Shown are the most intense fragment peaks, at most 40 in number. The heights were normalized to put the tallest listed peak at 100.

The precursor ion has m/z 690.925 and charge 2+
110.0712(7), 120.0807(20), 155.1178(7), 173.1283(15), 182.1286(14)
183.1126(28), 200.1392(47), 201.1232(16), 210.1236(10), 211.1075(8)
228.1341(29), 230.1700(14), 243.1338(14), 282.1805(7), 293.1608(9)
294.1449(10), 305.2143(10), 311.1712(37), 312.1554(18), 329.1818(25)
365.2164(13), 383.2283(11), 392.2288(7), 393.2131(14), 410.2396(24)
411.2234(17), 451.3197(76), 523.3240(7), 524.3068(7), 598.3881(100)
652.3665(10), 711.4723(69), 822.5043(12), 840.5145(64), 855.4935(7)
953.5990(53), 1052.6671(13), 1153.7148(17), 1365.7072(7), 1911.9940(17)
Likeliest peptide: QVTVLELFK(+304.21)
Assignment confidence: 0.99
Modifications: a TMTpro tag on K9
Explained intensity: 84%
Bonds covered: 7 of 8
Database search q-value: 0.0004
Protein: Solute carrier family 2, facilitated glucose transporter member 3 (Slc2a3, Q07647)
Location: 254-262
Protein's organism: Rattus norvegicus
Residues whose order the peaks leave open: Q1-V2
Matched peaks: 598.3881 -> y2, 451.3197 -> y1, 711.4723 -> y3, 840.5145 -> y4, 953.5990 -> y5, 200.1392 -> a2, 311.1712 -> b3-H2O, 228.1341 -> b2, 183.1126 -> internal VT-H2O, 329.1818 -> b3, 410.2396 -> b4-H2O, 120.0807 -> Imm-F, 312.1554 -> b3-NH3, 411.2234 -> b4-NH3, 1153.7148 -> y7, 201.1232 -> internal VT, 173.1283 -> internal VT-CO, 243.1338 -> internal LE, 1052.6671 -> y6, 822.5043 -> y4-H2O, 210.1236 -> b2-H2O, 305.2143 -> cleaved tag, 652.3665 -> b6-H2O, 211.1075 -> b2-NH3, 524.3068 -> b5-NH3, 523.3240 -> b5-H2O

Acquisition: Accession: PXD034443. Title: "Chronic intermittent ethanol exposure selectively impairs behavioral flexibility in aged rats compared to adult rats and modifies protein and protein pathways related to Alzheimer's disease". The material is from Rattus norvegicus. The sample: material: hippocampus; time: young adult (8 weeks old at start); tmt mix: ethanol gavage and water gavage rats; fraction: 8. The protein sample was treated with trypsin for digestion. The data come from Q Exactive HF.